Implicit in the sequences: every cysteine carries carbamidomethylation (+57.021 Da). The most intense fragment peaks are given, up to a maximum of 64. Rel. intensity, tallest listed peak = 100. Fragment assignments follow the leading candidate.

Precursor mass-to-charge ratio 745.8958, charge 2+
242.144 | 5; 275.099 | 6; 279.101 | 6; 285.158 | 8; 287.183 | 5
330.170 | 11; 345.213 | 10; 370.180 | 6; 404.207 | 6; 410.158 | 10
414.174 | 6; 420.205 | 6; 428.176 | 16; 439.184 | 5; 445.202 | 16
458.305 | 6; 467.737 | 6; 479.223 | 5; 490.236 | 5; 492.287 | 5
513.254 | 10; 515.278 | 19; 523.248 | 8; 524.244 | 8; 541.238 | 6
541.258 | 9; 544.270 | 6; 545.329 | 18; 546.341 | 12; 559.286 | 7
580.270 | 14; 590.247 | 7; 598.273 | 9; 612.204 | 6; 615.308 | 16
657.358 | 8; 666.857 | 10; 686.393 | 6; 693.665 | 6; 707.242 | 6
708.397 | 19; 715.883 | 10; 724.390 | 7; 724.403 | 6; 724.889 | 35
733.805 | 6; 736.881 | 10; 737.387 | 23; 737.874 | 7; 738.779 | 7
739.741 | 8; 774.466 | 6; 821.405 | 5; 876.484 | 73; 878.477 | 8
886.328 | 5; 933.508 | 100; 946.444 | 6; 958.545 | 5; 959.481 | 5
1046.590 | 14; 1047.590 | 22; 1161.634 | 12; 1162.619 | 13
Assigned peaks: 458.305 = y4, 545.329 = y5 +S, 708.397 = y6 +Y, 876.484 = y8 +PA, 933.508 = y9 +G, 1046.590 = y10 +L, 1161.634 = y11 +D, 666.857 = y12^2+ +K[Carbamyl], 330.170 = b3 +TGK[Carbamyl], 445.202 = b4 +D, 615.308 = b6 +LG, 946.444 = b9 +PAY, 515.278 = y10-NH3^2+, 428.176 = b4-NH3, 541.258 = b5-NH3, 598.273 = b6-NH3, 736.881 = precursor-H2O^2+, 737.387 = precursor-NH3^2+
Ranked matches:
* TGK[Carbamyl]DLGPAYSILGR - 0.65
* [Carbamyl]-TGKDLGPAYSILGR - 0.20
Same sequence; the site is what is uncertain.
Measured neutral mass: 1489.777 Da

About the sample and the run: Washed sperm were sonicated in lysis buffer, and protein was quantified by BCA and digested with trypsin. Peptides were separated on a 25 cm C18 column with a nanoElute UHPLC and analysed label-free on a timsTOF Pro in PASEF mode. The sample: organism: Macaca fascicularis; material: sperm. Enzyme used for proteolysis: trypsin. Instrument of acquisition: timsTOF Pro.